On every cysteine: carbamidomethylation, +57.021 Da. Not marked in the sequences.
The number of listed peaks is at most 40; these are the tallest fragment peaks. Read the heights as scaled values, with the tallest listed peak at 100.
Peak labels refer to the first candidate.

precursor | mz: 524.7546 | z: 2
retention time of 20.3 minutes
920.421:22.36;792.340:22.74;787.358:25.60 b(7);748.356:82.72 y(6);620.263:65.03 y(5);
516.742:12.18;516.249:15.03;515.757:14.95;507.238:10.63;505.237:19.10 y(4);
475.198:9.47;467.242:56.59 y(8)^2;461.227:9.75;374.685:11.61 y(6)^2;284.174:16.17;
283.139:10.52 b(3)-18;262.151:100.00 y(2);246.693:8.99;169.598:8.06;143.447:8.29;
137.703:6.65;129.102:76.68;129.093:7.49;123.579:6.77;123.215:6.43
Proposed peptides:
1. DGKKDQDSR (99%)
Calculated monoisotopic mass: 1047.4945 Da | Intensity explained: 59% | Protein: Eukaryotic translation initiation factor 4B (EIF4B, P23588) | Protein positions: 563-571 | Measured neutral mass: 1047.495 Da

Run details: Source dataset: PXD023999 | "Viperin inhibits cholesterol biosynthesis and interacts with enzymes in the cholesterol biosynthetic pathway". Sample species: Homo sapiens. Sample details: strain: HEK293T; material: cells; genotype: 3x-FLAG-viperin overexpression; treatment: anti-FLAG pull-down; extract: anti-FLAG immunoprecipitation. Digestion enzyme: trypsin. Peptides were fragmented with HCD and the spectra were recorded on Orbitrap Fusion.